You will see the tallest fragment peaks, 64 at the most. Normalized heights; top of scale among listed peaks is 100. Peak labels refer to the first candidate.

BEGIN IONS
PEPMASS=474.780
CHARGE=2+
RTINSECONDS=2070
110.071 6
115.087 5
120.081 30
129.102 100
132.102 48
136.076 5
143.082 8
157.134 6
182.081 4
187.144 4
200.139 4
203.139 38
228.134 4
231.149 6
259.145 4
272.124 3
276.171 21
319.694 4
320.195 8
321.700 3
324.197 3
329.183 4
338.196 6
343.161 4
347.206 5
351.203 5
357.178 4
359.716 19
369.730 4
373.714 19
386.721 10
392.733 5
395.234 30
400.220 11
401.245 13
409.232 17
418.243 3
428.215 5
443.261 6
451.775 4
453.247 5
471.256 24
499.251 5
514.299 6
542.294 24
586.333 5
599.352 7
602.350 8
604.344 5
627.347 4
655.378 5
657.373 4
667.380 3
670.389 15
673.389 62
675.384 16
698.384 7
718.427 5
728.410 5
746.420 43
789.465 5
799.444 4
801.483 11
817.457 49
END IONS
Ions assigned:
mz,ion
115.087,internal AA-28
120.081,immonium F
132.102,y1
143.082,internal AA
200.139,internal KA
203.139,y2
259.145,b2-17
272.124,internal EAA
276.171,b2
329.183,internal AKE
338.196,b6^2
343.161,internal EAAA
347.206,b3
373.714,b7^2
392.733,y8-17^2
400.220,internal AKEA
401.245,y8^2
409.232,b8^2
586.333,b5-18
602.350,y6
604.344,b5
655.378,y7-18
657.373,b6-18
673.389,y7
675.384,b6
718.427,a7
728.410,b7-18
746.420,b7
789.465,a8
799.444,b8-18
801.483,y8
817.457,b8
ID: FKAKEAAAL (99%)
PTMs: none | Chemical formula: C44H73N11O12 | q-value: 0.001 | Neutral mass: 947.545 Da | Stretches of unproven order: K4-E5

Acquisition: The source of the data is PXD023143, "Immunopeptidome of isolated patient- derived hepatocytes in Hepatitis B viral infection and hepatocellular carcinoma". The sample was prepared from Homo sapiens. The sample: extract: HLA-I bound peptides (immunoprecipitation). The peptides were analyzed without enzymatic digestion. Instrument: Orbitrap Fusion Lumos; fragmentation: HCD.